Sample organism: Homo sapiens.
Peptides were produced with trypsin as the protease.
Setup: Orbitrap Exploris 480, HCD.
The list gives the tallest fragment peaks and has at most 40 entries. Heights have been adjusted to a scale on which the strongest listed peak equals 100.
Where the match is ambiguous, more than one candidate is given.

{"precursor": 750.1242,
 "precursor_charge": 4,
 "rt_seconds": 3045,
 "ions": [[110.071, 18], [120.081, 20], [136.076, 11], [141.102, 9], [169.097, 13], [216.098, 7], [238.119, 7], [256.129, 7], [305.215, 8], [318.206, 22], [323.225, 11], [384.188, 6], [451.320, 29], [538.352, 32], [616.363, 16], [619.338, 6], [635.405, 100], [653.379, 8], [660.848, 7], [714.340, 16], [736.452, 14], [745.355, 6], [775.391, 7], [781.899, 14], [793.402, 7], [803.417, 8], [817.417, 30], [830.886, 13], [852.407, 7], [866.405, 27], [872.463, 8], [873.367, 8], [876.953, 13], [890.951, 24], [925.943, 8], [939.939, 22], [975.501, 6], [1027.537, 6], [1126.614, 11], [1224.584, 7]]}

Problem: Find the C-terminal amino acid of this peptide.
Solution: K (lysine).

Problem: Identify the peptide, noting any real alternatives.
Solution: (+304.21)-S(+79.97)LEPAENVHGAGGGAFPASQTPSK(+304.21)
Confidence: fairly confident

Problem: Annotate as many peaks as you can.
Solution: 110.07 (H immonium), 120.08 (F immonium), 141.10 (internal PA-CO), 169.10 (internal PA), 216.10 (internal SQ), 238.12 (internal PAS-H2O), 256.13 (internal PAS), 305.22 (tag ion), 318.21 (y_3^2), 384.19 (internal PASQ), 451.32 (y_1), 538.35 (y_2), 616.36 (b_3-H3PO4), 635.41 (y_3), 660.85 (b_10-H3PO4^2), 714.34 (b_3), 736.45 (y_4), 745.36 (b_11^2), 781.90 (b_14-H3PO4^2), 817.42 (b_15-H3PO4^2), 830.89 (b_14^2), 866.41 (b_15^2), 890.95 (b_16-H3PO4^2), 939.94 (b_16^2), 1027.54 (b_7-H3PO4), 1126.61 (b_8-H3PO4), 1224.58 (b_8)

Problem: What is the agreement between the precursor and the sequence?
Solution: theoretical_mz=750.1295; error=-7.1 ppm.

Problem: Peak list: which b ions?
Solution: b3, b8, b11, b14, b15 and b16.

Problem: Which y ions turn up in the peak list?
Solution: y1, y2, y3 and y4.

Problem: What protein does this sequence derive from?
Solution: Proto-oncogene tyrosine-protein kinase Src (SRC, P12931), residues 17 to 40.